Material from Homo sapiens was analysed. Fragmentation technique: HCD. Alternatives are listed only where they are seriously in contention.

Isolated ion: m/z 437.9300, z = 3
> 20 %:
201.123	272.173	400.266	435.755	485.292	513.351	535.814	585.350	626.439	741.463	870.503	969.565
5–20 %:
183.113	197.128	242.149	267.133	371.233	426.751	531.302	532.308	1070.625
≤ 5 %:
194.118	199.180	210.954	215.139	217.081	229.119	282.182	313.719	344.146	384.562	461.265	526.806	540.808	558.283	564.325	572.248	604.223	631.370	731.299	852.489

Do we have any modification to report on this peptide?
Modifications to report: none.

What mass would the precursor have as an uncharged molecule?
(m/z − 1.00728) × 3 = 1310.768 Da.

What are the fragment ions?
y2 = 272.17, y3 = 400.27, y4 = 513.35, y5 = 626.44, y5²⁺ = 313.72, y6 = 741.46, y6²⁺ = 371.23, y7 = 870.50, y7²⁺ = 435.76, y8 = 969.57, y8²⁺ = 485.29, y9 = 1070.63, y9²⁺ = 535.81, y10²⁺ = 585.35, b3 = 242.15, y7-H2O = 852.49, y7-H2O²⁺ = 426.75, y9-H2O²⁺ = 526.81, internal VT-H2O = 183.11, internal VT = 201.12, internal VE = 229.12, internal VED = 344.15

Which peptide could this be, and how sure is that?
AAVTVEDLIKPR (prob. 0.90)

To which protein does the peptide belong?
Sodium/iodide cotransporter (SLC5A5, Q92911), residues 363 to 374.

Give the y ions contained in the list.
y2, y3, y4, y5, y6, y7, y8, y9 and y10.